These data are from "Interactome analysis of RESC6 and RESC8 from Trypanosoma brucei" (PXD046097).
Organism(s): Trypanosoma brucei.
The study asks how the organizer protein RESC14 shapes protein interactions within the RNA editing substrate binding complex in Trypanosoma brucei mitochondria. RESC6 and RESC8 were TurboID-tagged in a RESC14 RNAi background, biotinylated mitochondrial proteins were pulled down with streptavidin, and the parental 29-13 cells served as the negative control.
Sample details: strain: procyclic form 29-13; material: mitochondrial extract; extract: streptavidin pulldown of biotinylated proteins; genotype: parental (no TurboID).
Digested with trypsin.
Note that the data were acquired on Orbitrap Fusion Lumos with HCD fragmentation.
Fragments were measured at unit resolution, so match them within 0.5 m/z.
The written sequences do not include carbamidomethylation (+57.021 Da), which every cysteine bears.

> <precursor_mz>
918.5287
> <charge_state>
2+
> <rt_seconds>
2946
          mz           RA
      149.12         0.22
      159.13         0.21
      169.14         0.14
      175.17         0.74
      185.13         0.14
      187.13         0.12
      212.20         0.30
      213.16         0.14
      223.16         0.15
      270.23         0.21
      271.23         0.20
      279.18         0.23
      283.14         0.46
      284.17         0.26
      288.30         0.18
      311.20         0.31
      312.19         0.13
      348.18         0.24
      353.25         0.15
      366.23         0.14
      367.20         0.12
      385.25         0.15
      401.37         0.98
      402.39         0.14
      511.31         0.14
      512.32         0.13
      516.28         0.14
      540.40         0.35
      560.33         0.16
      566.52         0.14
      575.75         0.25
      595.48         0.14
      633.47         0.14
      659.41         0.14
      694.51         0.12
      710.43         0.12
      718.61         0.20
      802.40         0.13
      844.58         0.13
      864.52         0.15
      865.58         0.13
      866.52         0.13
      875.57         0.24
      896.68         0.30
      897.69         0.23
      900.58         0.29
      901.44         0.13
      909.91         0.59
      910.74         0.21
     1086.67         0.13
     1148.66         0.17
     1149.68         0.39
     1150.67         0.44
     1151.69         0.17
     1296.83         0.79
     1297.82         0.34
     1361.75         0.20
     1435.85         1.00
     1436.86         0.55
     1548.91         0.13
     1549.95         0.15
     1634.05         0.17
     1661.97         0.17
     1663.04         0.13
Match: GIVNRPLNQTNIDILR
Confidence: 99%
Competing matches: none
Modifications: none
Formula: C79H138N26O24
Precursor error: +2.8 ppm
Matched intensity: 46%
Cleavages seen: 9 of 15
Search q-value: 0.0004
Organism: Trypanosoma brucei
Residues the ladder does not order: G1-V3, N4-R5, P6-L7, T10-I12
Peak labels:
175.17,y1
288.30,y2
401.37,y3
516.28,y4
844.58,y7
1086.67,y9
1296.83,y11
270.23,b3
540.40,b5
864.52,b8
1435.85,b13
1548.91,b14
1661.97,b15
1549.95,y13-NH3
366.23,b4-H2O
1634.05,a15
909.91,precursor-H2O(2+)
402.39,y3 isotope
1297.82,y11 isotope
1436.86,b13 isotope
1663.04,b15 isotope